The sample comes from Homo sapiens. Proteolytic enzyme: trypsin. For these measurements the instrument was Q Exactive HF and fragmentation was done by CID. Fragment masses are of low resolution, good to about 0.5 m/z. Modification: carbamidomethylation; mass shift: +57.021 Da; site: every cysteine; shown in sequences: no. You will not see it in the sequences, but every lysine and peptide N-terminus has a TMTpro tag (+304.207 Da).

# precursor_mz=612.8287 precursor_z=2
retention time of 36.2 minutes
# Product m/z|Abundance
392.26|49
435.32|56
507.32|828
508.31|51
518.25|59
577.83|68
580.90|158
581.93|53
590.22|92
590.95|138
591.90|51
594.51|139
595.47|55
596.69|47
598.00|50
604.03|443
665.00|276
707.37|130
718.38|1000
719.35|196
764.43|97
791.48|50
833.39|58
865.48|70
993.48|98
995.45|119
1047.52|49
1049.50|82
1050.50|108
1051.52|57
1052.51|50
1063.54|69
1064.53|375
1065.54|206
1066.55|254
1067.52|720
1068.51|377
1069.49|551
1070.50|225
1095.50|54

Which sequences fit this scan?
SDSLGTQGR
Estimated probability: 99%

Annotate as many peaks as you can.
- 718.38: y7
- 507.32: b2
- 604.03: precursor-H2O 2+
- 719.35: y7 isotope
- 707.37: b4
- 1050.50: b8
- 993.48: b7
- 764.43: b5
- 865.48: b6
- 518.25: y5
- 833.39: y8
- 1051.52: b8 isotope
- 508.31: b2 isotope
- 392.26: b1

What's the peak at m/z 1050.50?
m/z 1050.50 is labelled b8, which refers to the first 8 residues (SDSLGTQG), charge 1+.